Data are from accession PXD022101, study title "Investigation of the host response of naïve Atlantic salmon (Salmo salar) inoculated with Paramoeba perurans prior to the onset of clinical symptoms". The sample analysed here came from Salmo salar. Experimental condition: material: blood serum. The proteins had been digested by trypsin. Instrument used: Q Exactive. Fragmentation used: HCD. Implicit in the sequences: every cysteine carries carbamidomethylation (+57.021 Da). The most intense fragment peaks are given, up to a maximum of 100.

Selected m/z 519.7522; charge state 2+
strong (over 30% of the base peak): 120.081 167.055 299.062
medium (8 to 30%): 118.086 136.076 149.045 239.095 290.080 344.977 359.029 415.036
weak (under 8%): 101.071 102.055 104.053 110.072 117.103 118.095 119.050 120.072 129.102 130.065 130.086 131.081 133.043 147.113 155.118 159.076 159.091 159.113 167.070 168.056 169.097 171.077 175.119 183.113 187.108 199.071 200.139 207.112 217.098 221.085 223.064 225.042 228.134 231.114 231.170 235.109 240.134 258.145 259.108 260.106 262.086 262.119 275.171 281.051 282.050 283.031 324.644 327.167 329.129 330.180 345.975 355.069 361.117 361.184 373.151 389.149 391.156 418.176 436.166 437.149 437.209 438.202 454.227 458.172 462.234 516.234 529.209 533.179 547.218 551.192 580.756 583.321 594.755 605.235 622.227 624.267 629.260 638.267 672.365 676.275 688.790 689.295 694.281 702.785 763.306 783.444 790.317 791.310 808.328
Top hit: ASVCEFNIV
Estimated probability: 0.99
Other candidates: none
Chemical formula: C45H71N11O15S
Backbone bonds with an ion: 7 of 8
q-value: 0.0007
Measured neutral mass: 1037.490 Da
Interpreted peaks: 118.086 is y1+, 231.170 is y2+, 159.076 is b2+, 258.145 is b3+, 418.176 is b4+, 547.218 is b5+, 694.281 is b6+, 808.328 is b7+, 240.134 is b3-H2O+, 529.209 is b5-H2O+, 676.275 is b6-H2O+, 790.317 is b7-H2O+, 791.310 is b7-NH3+, 131.081 is a2+, 102.055 is immonium E, 120.081 is immonium F, 133.043 is immonium C(cam)